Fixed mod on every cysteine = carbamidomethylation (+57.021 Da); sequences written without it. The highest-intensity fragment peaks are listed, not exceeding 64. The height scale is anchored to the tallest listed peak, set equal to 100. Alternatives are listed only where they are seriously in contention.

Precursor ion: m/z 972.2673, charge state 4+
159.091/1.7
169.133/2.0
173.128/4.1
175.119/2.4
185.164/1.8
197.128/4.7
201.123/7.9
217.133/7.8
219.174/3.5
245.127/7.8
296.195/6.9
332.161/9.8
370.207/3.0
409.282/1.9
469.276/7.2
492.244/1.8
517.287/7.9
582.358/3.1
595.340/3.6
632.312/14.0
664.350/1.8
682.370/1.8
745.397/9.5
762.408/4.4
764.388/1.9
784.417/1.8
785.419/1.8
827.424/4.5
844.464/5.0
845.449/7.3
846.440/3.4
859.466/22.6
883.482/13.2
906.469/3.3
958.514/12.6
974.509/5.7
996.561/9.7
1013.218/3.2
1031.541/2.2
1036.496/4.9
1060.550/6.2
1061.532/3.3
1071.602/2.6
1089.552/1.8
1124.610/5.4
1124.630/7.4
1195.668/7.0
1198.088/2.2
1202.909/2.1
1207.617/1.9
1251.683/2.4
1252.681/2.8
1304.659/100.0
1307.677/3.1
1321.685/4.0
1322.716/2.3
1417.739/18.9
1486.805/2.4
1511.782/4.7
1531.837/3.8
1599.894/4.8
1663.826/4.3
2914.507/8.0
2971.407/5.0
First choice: LGQAVLSDVLQAGCVPVVIADSYILPFSEVLDWK[Formyl]R (prob. 90%)
Molecular formula: C178H281N43O52S; Monoisotopic mass: 3885.0386 Da; Backbone bonds with an ion: 19 of 34; Species: Homo sapiens; Residues whose order the peaks leave open: L1-A4, S7-D8, C14-V15, P16-I24, S28-E29, W33-K34
What each peak is:
Imm-W	159.091
internal VP-CO	169.133
internal LS-CO	173.128
y1	175.119
internal VP	197.128
internal LS	201.123
internal PF-CO	217.133
internal PF	245.127
internal VPV	296.195
internal PFS	332.161
b4	370.207
internal PVVI	409.282
b5	469.276
y3	517.287
b6	582.358
internal PVVIAD	595.340
y4	632.312
y5	745.397
b8	784.417
b8 isotope	785.419
y6	844.464
b9	883.482
b10	996.561
y17-H2O^2	1031.541
y8	1060.550
b11	1124.630
b12	1195.668
y9	1207.617
b13	1252.681
y10	1304.659
y11	1417.739
b15	1511.782

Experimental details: organism=Homo sapiens. Experimental condition: material: kidney glomeruli (laser-microdissected, FFPE biopsy); clinical group: membranous nephropathy. The proteins were cleaved with trypsin. The mass spectrometer used for acquisition was Q Exactive.